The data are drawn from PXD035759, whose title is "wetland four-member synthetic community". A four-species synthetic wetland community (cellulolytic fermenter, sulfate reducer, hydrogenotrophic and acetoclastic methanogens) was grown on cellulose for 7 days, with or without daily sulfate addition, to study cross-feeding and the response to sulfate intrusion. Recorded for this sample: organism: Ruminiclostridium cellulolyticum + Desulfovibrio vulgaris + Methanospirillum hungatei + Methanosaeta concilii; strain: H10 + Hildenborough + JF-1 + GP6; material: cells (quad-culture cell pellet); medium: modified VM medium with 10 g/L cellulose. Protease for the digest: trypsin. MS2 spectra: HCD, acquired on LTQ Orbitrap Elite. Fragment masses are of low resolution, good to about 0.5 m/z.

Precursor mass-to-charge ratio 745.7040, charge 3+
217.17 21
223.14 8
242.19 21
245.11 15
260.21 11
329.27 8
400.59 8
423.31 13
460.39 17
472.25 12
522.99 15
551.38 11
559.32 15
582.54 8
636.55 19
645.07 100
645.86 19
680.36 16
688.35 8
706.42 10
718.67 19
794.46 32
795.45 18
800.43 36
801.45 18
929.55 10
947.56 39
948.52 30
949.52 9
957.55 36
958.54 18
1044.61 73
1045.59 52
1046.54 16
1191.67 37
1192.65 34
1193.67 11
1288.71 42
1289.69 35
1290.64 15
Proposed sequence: LKSPSTADFPFSYNEQYIK
Match probability: 99%
Modified residues: none
Formula: C104H151N23O32
Intensity explained: 69%
Cleavages seen: 10 of 18
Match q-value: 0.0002
Species: Ruminiclostridium cellulolyticum
Observed mass: 2234.090 Da
Labelled peaks: 242.19 -> b2, 260.21 -> y2, 329.27 -> b3, 400.59 -> b8++, 423.31 -> y3, 522.99 -> b10++ or y8++, 551.38 -> y4, 645.07 -> y10++, 680.36 -> y5, 718.67 -> y11++, 794.46 -> y6, 795.45 -> y6 13C, 800.43 -> b8, 801.45 -> b8 13C, 929.55 -> b9-H2O, 947.56 -> b9, 948.52 -> b9 13C, 957.55 -> y7, 958.54 -> y7 13C, 1044.61 -> y8 or b10, 1191.67 -> y9 or b11, 1288.71 -> y10, 1289.69 -> y10 13C